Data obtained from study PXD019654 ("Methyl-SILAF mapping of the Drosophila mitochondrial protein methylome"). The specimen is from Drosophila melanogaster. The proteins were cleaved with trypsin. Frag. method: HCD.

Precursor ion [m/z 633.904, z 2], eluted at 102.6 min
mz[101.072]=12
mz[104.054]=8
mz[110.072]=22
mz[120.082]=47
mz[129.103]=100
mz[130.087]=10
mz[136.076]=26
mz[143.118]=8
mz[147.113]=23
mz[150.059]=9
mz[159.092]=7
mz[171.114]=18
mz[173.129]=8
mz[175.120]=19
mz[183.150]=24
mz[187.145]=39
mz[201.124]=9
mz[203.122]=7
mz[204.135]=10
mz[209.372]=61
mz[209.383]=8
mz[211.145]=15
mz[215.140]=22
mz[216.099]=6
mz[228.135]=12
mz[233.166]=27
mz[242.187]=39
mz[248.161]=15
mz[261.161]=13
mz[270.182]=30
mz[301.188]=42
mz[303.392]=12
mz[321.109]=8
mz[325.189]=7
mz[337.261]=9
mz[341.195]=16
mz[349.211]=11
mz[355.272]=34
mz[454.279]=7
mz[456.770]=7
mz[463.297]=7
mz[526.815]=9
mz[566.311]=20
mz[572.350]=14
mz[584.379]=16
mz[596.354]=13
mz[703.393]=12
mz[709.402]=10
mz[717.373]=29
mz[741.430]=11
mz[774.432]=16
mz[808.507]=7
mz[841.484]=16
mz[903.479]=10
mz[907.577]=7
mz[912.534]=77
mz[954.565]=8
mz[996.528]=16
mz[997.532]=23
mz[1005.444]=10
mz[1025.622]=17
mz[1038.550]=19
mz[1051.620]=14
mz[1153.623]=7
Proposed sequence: IKIPTFILHGK
Reliability: almost certain, 99%
Mods: none
Calculated mass: 1265.7860 Da
Matched intensity: 38%
Bond coverage: 6 of 10
Annotated peaks: 110.07 -> imm. H | 120.08 -> imm. F | 129.10 -> y1-18 | 130.09 -> y1-17 | 147.11 -> y1 | 204.14 -> y2 | 242.19 -> b2 | 337.26 -> b3-18 | 341.20 -> y3 | 349.21 -> y6-17^2+ | 355.27 -> b3 | 454.28 -> y4 | 456.77 -> y8^2+ | 572.35 -> int PTFIL | 709.40 -> int PTFILH | 912.53 -> y8 | 1025.62 -> y9
Probable second peptide in the scan: TIPLEQPNLLK [z=2] - 215.14 -> b2 | 584.38 -> y5 | 841.48 -> y7 | 954.57 -> y8 | 1051.62 -> y9